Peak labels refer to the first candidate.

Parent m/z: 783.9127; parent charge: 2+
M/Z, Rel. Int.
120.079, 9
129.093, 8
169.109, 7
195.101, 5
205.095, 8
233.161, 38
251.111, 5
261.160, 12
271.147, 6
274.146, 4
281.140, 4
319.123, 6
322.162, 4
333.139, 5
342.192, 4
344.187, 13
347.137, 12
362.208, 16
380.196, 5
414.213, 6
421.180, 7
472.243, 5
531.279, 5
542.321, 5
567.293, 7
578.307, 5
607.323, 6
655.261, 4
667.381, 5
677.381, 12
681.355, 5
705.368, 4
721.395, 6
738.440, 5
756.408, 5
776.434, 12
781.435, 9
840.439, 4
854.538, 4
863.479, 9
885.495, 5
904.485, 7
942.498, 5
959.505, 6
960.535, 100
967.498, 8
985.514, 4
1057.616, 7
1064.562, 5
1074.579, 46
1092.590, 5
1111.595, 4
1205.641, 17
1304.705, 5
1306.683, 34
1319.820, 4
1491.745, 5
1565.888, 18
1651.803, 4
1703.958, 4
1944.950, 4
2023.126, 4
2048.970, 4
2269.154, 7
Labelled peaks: 578.307: y5, 677.381: y6, 776.434: y7, 863.479: y8, 960.535: y9, 1074.579: y10, 1205.641: y11, 1306.683: y12, 261.160: b2, 362.208: b3, 1491.745: b13, 205.095: y2-H2O, 942.498: y9-H2O, 472.243: y9-NH3++, 344.187: b3-H2O, 233.161: a2, 347.137: internal TMN, 120.079: Imm-F
Candidate peptides:
1) FITMNPSVVQRAFG, very strong, 99%
Elemental formula: C71H111N19O19S; Theoretical neutral mass: 1565.8024 Da; Mass error: +5.4 ppm; Explained intensity: 58%; Bond coverage: 9 of 13; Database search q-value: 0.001; Source protein: CMP-N-acetylneuraminate-poly-alpha-2,8-sialyltransferase (ST8SIA4, Q92187); Position in protein: 187-200; Organism: Homo sapiens; Neutral mass: 1565.811 Da; Order not fixed by the main ion series: F1-I2, Q10-F13

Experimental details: The sample analysed here came from Homo sapiens. Data were acquired on peptides that had not been treated with a protease. Analysis was carried out on TripleTOF 5600.